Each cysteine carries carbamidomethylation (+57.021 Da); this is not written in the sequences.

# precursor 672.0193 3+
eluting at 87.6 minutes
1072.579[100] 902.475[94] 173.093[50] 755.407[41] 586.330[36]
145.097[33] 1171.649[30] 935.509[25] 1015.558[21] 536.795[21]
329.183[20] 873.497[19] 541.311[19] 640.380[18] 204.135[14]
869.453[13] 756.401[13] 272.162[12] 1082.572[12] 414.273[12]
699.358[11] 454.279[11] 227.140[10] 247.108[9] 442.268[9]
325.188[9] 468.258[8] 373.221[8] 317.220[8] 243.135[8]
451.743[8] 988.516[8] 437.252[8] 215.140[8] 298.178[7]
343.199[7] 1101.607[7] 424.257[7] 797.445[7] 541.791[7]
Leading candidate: EYQPVTTLFPSQHIPTR (highly likely)
Modified residues: none
Molecular formula: C92H140N24O27
Monoisotopic mass: 2013.0320 Da
From protein: Probable acyl-CoA dehydrogenase FadE1 (fadE1, P96808)
Organism: Mycobacterium tuberculosis
Peak identities:
- 935.509: y8
- 1082.572: y9
- 468.258: y8++
- 373.221: y3
- 797.445: y14++
- 541.791: y9++
Probably co-isolated: TAVGLFDVSHLGK (2+), giving b2 173.093, y2 204.135, b3 272.162, y3 317.220, b4 329.183, b5 442.268, y4 454.279, y5 541.311, y6 640.380, y7 755.407, y8 902.475, y9 1015.558, y10 1072.579, y11 1171.649

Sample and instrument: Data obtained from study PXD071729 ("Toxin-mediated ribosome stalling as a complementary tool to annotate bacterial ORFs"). Sample from Mycobacterium tuberculosis H37Rv. Proteins were cut into peptides with trypsin. Spectrometer: Orbitrap Eclipse.